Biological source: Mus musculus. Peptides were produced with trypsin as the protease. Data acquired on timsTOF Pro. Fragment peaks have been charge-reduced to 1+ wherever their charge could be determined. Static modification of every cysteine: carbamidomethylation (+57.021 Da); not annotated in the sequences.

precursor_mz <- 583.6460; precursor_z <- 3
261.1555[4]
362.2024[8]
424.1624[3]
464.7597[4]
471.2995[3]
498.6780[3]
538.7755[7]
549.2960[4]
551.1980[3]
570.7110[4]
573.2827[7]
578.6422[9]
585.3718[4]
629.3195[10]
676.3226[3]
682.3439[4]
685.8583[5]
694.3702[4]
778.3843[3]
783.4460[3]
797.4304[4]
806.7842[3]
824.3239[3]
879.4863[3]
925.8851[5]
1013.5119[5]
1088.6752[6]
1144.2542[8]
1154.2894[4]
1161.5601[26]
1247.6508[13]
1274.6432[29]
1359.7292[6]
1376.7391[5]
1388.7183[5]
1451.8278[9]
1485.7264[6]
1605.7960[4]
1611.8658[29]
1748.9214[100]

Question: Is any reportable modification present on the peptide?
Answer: Negative.

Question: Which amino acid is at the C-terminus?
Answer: It is lysine (K).

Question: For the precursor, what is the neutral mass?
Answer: First m/z − 1.00728, then × 3: 1747.916 Da.

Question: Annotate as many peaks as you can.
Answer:
| m/z | ion |
|---|---|
| 261.1555 | y2 |
| 362.2024 | y3 |
| 685.8583 | b12-NH3 2+ |
| 694.3702 | b12 2+ |
| 797.4304 | y14-H2O 2+ |
| 879.4863 | y8 |
| 1161.5601 | b10 |
| 1274.6432 | b11 |
| 1451.8278 | y13 |
| 1611.8658 | y14 |
| 1748.9214 | precursor |

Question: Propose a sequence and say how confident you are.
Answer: HCGLRVFGFSLITNK
Conf.: 0.99

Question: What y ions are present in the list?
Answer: y2, y3, y8, y13 and y14.

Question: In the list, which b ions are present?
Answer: b10, b11 and b12.

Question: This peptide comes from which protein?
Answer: Purine nucleoside phosphorylase (Pnp, P23492), residues 230 to 244.